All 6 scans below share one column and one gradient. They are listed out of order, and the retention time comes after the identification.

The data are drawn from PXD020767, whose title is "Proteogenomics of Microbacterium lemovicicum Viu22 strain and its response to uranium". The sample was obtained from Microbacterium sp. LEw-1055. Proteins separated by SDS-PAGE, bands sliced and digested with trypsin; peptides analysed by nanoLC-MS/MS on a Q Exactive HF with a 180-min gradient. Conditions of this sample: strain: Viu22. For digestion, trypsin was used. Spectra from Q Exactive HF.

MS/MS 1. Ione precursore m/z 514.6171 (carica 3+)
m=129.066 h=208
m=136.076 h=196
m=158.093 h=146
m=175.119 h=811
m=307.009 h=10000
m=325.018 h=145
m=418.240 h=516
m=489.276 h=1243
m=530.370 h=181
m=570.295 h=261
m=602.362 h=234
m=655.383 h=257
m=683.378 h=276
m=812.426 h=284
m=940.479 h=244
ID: ALRDGGLEQLAATAR
Chance of being right: 0.99
Alternatives: none close
What each peak is: y1-NH3 = 158.093; y1 = 175.119; y4 = 418.240; y5 = 489.276; b6 = 570.295; y6 = 602.362; a7 = 655.383; b7 = 683.378; b8 = 812.426; b9 = 940.479
Eluted at 53.8 min

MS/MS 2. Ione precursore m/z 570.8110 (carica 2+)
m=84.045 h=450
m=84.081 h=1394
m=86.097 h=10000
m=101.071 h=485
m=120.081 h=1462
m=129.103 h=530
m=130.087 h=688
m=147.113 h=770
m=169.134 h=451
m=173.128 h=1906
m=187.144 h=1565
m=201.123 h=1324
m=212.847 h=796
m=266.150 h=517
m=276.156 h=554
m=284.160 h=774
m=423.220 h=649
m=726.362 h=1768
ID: LSTLTTTFEK
Chance of being right: 0.99
Alternatives: none close
What each peak is: Imm-E-H2O = 84.045; Imm-K-NH3 = 84.081; Imm-L/I = 86.097; Imm-F = 120.081; y1-H2O = 129.103; y1-NH3 = 130.087; y1 = 147.113; a2 = 173.128; b2 = 201.123; y2 = 276.156; b3-H2O = 284.160; y3 = 423.220; y6 = 726.362
Eluted at 51.0 min

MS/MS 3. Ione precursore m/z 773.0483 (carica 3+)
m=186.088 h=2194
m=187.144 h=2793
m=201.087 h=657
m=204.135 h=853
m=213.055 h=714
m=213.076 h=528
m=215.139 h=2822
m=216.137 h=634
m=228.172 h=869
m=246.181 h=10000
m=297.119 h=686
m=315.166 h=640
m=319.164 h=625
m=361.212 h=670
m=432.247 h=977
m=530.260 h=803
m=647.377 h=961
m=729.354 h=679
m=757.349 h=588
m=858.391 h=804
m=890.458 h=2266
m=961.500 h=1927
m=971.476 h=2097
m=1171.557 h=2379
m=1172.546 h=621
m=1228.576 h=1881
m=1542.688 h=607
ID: LTDNERLEAEGQADQSKADVK
Chance of being right: 0.99
Alternatives: none close
What each peak is: GQ internal = 186.088; a2 = 187.144; EA internal = 201.087; b2 = 215.139; SK internal = 216.137; y2-H2O = 228.172; y2 = 246.181; KAD internal = 315.166; y3 = 361.212; y4 = 432.247; y6 = 647.377; b6 = 729.354; y8 = 890.458; y9 = 961.500; b8 = 971.476; b10 = 1171.557; b11 = 1228.576; b14 = 1542.688
Eluted at 27.9 min

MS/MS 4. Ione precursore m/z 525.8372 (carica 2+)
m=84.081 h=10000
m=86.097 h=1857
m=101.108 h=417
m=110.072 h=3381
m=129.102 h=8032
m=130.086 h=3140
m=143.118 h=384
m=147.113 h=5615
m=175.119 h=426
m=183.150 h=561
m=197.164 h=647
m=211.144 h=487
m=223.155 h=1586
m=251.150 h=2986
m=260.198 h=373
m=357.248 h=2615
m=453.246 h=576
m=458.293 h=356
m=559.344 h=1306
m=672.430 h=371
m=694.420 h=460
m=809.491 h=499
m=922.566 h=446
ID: KIHITTPIK
Chance of being right: 0.99
Alternatives: none close
What each peak is: Imm-K-NH3 = 84.081; Imm-L/I = 86.097; a1 = 101.108; Imm-H = 110.072; y1-H2O = 129.102; y1-NH3 = 130.086; y1 = 147.113; PI-CO internal = 183.150; PI internal = 211.144; IH-CO internal = 223.155; IH internal = 251.150; y2 = 260.198; y3 = 357.248; HITT internal = 453.246; y4 = 458.293; y5 = 559.344; y6 = 672.430; b6 = 694.420; y7 = 809.491; y8 = 922.566
Eluted at 22.6 min

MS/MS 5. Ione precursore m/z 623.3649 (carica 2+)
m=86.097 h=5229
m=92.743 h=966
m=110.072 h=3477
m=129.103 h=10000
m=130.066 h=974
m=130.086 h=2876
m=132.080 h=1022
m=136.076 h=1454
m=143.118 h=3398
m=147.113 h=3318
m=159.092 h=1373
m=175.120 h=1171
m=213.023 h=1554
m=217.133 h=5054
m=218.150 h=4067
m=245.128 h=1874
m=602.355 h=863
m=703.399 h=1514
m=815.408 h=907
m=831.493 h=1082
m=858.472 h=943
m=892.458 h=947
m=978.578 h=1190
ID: GLPFKTEAAIAK
Chance of being right: 0.99
Alternatives: none close
What each peak is: Imm-L/I = 86.097; y1-H2O = 129.103; y1-NH3 = 130.086; a2 = 143.118; y1 = 147.113; PF-CO internal = 217.133; y2 = 218.150; PF internal = 245.128; y6 = 602.355; y7 = 703.399; y8 = 831.493
Eluted at 44.8 min

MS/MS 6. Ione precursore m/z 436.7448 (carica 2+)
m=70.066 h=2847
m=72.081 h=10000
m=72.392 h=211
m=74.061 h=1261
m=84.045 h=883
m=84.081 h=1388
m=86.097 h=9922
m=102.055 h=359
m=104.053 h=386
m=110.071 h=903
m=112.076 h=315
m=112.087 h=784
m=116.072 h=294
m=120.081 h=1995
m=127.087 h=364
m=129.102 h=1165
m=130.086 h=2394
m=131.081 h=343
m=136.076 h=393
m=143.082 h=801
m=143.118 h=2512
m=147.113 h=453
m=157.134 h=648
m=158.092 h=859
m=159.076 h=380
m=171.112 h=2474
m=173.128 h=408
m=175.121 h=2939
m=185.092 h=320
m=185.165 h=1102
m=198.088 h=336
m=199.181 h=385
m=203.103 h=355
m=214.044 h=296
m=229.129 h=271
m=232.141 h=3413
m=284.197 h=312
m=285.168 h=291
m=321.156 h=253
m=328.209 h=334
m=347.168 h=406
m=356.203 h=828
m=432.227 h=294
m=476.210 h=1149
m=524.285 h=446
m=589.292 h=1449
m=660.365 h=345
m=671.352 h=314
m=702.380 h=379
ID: VALLEDGR
Chance of being right: 0.99
Alternatives: none close
What each peak is: Imm-V = 72.081; Imm-E-H2O = 84.045; Imm-L/I = 86.097; Imm-E = 102.055; Imm-R-NH3 = 112.087; a2 = 143.118; y1-NH3 = 158.092; b2 = 171.112; y1 = 175.121; y2 = 232.141; b3 = 284.197; y3 = 347.168; y4 = 476.210; y5 = 589.292; y6 = 702.380
Eluted at 38.9 min